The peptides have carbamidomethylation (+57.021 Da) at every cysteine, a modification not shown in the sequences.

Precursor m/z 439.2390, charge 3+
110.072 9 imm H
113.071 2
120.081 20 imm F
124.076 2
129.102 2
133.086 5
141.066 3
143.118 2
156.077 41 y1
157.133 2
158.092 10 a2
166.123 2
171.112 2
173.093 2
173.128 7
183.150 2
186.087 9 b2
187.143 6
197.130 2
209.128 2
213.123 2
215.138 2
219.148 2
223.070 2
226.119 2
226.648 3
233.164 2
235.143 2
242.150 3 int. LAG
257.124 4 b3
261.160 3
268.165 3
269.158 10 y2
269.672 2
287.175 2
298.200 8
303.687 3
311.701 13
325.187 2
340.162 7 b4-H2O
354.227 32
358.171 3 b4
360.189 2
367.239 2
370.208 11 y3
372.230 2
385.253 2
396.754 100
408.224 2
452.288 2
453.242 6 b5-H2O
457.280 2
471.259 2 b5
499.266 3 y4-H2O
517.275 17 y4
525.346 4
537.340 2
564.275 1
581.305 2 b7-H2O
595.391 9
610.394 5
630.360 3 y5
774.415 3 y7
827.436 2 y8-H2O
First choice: NAATLAGSLFTLH - 99%
PTMs: none; Chemical formula: C59H94N16O18; Theoretical neutral mass: 1314.6932 Da; Precursor mass error: +1.5 ppm; Neutral mass: 1314.695 Da; Stretches of unproven order: N1-A2, G7-S8

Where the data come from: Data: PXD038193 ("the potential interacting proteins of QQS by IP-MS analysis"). In terms of species, the sample is from Arabidopsis thaliana. Experimental condition: material: anthers; time: flower stage 12-15; genotype: wild type; extract: anti-FLAG immunoprecipitation. Enzymatic digestion was performed using trypsin. MS2 spectra: HCD, acquired on LTQ.